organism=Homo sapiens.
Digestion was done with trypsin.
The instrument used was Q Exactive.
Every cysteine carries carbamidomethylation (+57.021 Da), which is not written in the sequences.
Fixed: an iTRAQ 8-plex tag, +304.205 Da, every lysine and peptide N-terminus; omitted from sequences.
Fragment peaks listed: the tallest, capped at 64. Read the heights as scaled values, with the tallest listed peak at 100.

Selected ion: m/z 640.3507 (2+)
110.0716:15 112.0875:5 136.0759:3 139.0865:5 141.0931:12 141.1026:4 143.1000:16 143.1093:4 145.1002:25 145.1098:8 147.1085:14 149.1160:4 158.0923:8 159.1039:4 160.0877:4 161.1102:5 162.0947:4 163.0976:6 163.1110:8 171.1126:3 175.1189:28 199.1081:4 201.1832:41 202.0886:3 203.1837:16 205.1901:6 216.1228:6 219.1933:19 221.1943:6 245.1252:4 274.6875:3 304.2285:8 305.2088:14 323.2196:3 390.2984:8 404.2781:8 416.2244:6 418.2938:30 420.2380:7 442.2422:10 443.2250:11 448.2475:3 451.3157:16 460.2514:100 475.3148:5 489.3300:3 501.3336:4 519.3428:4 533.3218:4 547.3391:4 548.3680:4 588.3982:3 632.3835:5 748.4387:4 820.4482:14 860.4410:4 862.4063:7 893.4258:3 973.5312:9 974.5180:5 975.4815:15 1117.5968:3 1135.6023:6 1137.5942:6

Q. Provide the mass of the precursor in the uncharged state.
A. 1278.687 Da, where the mass equals 2 times (m/z − 1.00728).

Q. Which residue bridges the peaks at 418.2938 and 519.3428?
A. The interval measures 101.0490 and matches threonine (T), residue mass 101.0477.

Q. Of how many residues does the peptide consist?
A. Number of residues: 8.

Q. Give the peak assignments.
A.
y1 +R: 175.1189
y4 +PTS: 460.2514
y7 +TWD: 862.4063
b1 +L: 418.2938
b2 +T: 519.3428
b4 +WD: 820.4482
y1-NH3: 158.0923
y2-NH3: 245.1252
y4-H2O: 442.2422
y4-NH3: 443.2250
b2-H2O: 501.3336
a1: 390.2984
imm. R-NH3: 112.0875

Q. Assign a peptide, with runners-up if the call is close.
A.
1) LTWDPTSR 85%

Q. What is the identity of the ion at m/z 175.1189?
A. m/z 175.1189 = y1; the last residue (R), charge 1+.